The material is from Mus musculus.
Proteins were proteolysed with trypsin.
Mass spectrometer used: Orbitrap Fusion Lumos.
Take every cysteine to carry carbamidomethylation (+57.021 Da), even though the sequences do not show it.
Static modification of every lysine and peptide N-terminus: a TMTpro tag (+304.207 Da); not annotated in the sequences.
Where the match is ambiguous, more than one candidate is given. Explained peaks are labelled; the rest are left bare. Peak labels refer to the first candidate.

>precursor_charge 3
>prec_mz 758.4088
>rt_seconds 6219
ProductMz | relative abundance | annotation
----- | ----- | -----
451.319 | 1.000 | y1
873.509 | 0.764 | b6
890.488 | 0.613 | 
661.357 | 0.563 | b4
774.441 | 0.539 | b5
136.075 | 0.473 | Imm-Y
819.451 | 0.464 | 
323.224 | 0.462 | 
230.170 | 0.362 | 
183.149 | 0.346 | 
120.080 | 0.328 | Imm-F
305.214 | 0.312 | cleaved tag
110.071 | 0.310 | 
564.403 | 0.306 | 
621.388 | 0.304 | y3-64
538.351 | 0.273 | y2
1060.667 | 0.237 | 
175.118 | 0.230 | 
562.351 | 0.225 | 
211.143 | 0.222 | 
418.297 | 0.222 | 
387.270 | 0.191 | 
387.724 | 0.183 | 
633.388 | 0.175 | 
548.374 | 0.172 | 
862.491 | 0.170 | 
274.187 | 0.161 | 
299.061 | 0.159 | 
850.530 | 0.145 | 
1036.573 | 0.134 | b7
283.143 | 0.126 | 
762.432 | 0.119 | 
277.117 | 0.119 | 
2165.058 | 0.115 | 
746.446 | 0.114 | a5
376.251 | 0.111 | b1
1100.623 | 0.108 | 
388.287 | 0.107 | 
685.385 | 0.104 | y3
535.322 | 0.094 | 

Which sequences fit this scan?
ANGNLVYFEYIM[+15.9949]SK
Estimated confidence: secure

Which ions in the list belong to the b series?
b1, b4, b5, b6 and b7.